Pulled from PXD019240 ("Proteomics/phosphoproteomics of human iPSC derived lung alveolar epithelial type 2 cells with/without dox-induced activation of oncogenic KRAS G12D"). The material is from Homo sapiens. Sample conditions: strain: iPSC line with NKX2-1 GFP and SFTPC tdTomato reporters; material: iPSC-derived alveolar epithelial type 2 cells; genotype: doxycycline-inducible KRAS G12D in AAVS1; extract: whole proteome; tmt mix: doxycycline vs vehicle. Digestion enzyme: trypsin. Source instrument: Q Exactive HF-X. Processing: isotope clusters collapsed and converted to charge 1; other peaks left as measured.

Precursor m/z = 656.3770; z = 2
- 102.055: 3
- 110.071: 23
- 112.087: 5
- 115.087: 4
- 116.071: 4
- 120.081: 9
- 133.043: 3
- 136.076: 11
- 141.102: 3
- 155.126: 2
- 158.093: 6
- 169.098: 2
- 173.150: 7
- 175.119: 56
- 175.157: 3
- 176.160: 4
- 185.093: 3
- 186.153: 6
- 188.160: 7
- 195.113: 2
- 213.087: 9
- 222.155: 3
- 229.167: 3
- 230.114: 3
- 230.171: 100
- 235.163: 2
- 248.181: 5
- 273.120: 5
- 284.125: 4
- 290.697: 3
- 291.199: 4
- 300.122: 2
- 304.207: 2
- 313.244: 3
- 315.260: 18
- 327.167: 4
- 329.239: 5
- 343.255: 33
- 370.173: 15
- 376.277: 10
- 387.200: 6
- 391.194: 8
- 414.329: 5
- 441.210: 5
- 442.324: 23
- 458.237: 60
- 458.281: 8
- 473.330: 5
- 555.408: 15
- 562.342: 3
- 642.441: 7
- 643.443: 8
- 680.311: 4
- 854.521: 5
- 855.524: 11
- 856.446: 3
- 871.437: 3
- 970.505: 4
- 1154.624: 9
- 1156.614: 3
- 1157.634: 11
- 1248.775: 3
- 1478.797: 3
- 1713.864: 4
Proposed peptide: (tmt)-LVLSPDAPDR
Est. probability: 0.99
Modifications: a TMT 6/10/11-plex tag on the N-terminus; Formula: C55[13C]4H99N14[15N]O18; Calculated monoisotopic mass: 1310.7397 Da; Error: -0.2 ppm; Bond coverage: 7 of 9; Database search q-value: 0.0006; Order not fixed by the main ion series: P5-D6, P8-D9
Peak identities:
- y1, 175.119
- y3, 387.200
- y4, 458.237
- b1, 343.255
- b2, 442.324
- b3, 555.408
- b4, 642.441
- b6, 854.521
- y1-NH3, 158.093
- y2-NH3, 273.120
- y3-NH3, 370.173
- y4-NH3, 441.210
- a1, 315.260
- a2, 414.329
- AP-CO internal, 141.102
- AP internal, 169.098
- SP internal, 185.093
- PD internal, 213.087
- PDA internal, 284.125
- SPD internal, 300.122
- immonium R-NH3, 112.087
- tag ion, 230.171